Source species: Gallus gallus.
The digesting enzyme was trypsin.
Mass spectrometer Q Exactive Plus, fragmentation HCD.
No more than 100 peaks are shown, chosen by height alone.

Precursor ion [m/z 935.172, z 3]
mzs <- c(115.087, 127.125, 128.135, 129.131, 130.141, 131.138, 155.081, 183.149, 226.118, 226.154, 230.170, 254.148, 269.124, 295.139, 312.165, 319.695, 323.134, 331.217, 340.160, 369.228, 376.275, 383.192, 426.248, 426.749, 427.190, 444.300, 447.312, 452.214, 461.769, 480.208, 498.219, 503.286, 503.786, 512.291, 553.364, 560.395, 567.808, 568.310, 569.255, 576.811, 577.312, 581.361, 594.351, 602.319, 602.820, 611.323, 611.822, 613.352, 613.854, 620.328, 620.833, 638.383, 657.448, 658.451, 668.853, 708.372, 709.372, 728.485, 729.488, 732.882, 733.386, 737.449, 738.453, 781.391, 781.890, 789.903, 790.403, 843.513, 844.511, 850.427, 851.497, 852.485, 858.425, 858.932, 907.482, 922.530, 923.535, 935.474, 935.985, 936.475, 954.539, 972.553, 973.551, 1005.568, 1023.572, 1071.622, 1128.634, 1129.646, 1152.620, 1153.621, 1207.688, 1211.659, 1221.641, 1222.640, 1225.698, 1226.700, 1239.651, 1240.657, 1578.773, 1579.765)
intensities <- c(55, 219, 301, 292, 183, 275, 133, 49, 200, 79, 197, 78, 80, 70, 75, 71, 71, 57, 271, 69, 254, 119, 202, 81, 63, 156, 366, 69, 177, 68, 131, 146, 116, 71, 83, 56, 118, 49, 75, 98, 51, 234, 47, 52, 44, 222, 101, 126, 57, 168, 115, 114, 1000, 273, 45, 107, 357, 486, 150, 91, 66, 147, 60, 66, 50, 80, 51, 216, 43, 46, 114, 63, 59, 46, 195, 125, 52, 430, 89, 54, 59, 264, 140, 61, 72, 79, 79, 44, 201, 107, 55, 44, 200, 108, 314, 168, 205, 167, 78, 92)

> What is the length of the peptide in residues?
Residues: 23.

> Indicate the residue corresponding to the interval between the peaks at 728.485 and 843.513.
The difference is 115.028, which corresponds to aspartate (D), residue mass 115.027.

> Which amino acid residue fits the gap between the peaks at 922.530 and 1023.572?
Subtraction gives 101.042, which matches the residue mass of threonine (T) (101.048).

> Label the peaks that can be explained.
* 376.28 = y1+
* 447.31 = y2+
* 560.40 = y3+
* 657.45 = y4+
* 728.49 = y5+
* 843.51 = y6+
* 972.55 = y7+
* 1071.62 = y8+
* 1128.63 = y9+
* 1225.70 = y10+
* 613.35 = y10++
* 331.22 = b1+
* 444.30 = b2+
* 581.36 = b3+
* 638.38 = b4+
* 319.70 = b4++
* 737.45 = b5+
* 369.23 = b5++
* 851.50 = b6+
* 426.25 = b6++
* 922.53 = b7+
* 461.77 = b7++
* 1023.57 = b8+
* 512.29 = b8++
* 1152.62 = b9+
* 576.81 = b9++
* 1239.65 = b10+
* 620.33 = b10++
* 668.85 = b11++
* 732.88 = b12++
* 789.90 = b13++
* 954.54 = y7-H2O+
* 1207.69 = y10-H2O+
* 1005.57 = b8-H2O+
* 503.29 = b8-H2O++
* 567.81 = b9-H2O++
* 1221.64 = b10-H2O+
* 611.32 = b10-H2O++
* 781.39 = b13-NH3++
* 858.43 = b15-NH3++
* 553.36 = a3+
* 1211.66 = a10+
* 155.08 = int(PG)
* 226.12 = int(PQ)
* 254.15 = int(PGV)
* 269.12 = int(NPG)
* 340.16 = int(PQN)
* 383.19 = int(PGVE)
* 427.19 = int(SPQN)
* 498.22 = int(PGVED)
* 569.26 = int(PGVEDA)
* 230.17 = intact tag
* 127.13 = reporter
* 128.14 = reporter
* 129.13 = reporter
* 130.14 = reporter
* 131.14 = reporter
* 426.75 = b6++ 13C
* 503.79 = b8-H2O++ 13C
* 568.31 = b9-H2O++ 13C
* 577.31 = b9++ 13C
* 611.82 = b10-H2O++ 13C
* 613.85 = y10++ 13C
* 620.83 = b10++ 13C
* 658.45 = y4+ 13C
* 729.49 = y5+ 13C
* 733.39 = b12++ 13C
* 738.45 = b5+ 13C
* 781.89 = b13-NH3++ 13C
* 790.40 = b13++ 13C
* 844.51 = y6+ 13C
* 858.93 = b15-NH3++ 13C
* 923.54 = b7+ 13C
* 973.55 = y7+ 13C
* 1129.65 = y9+ 13C
* 1153.62 = b9+ 13C
* 1222.64 = b10-H2O+ 13C
* 1226.70 = y10+ 13C
* 1240.66 = b10+ 13C

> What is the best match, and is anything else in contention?
(tmt)-TLHGVNATESPQNPGVEDAPIAK(tmt)
Probability: 99%

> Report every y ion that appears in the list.
y1, y2, y3, y4, y5, y6, y7, y8, y9 and y10.